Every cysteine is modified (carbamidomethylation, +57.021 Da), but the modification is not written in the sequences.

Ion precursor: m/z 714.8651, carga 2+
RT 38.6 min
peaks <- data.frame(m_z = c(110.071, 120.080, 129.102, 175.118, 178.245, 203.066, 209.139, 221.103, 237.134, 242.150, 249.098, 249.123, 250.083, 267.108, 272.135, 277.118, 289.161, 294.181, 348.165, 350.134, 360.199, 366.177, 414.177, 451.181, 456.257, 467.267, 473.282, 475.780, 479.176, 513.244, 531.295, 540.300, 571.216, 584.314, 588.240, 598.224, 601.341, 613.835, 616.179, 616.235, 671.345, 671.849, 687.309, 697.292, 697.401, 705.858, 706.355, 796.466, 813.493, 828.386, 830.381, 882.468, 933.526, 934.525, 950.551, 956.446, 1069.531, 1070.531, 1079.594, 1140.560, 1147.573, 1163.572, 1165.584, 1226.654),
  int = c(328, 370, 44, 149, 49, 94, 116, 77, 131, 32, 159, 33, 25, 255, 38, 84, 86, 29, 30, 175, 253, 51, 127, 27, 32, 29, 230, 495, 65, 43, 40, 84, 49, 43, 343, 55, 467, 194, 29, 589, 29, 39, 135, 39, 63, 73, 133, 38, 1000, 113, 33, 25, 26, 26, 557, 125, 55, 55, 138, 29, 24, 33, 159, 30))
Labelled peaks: y1 (175.118), y2 (289.161), y3 (360.199), y4 (473.282), y5 (601.341), y7 (813.493), y8 (950.551), y8++ (475.780), y9 (1079.594), y9++ (540.300), y10 (1226.654), y10++ (613.835), y11++ (671.345), b2 (203.066), b3 (350.134), b4 (479.176), b5 (616.235), b7 (828.386), b8 (956.446), b9 (1069.531), b10 (1140.560), y2-NH3 (272.135), y4-NH3 (456.257), y5-NH3 (584.314), y6-NH3 (697.401), y7-NH3 (796.466), y8-NH3 (933.526), y8-NH3++ (467.267), y9-H2O++ (531.295), b5-H2O (598.224), b6-H2O (697.292), a4 (451.181), a5 (588.240), parent-H2O++ (705.858), parent-NH3++ (706.355), int HV-CO (209.139), int HV (237.134), int LQ (242.150), int EH-H2O (249.098), int FE-CO (249.123), int EH (267.108), int FE (277.118), int EHV-H2O (348.165), int EHV (366.177), int FEH (414.177), int FEHV (513.244), Imm-H (110.071), Imm-F (120.080), y11++ 13C (671.849), y8-NH3 13C (934.525), b9 13C (1070.531)
Assignment: SDFEHVLQIANR
Estimated confidence: 0.99
Other possibilities: none
Modified residues: none | Matched intensity: 92% | Bond coverage: 10 of 11 | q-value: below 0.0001 | Observed mass: 1427.716 Da

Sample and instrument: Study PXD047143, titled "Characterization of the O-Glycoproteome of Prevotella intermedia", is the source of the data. The sample comes from Prevotella intermedia ATCC 25611 = DSM 20706. Sample conditions: strain: ATCC 25611. The digestion used trypsin. The data come from Orbitrap Fusion Lumos.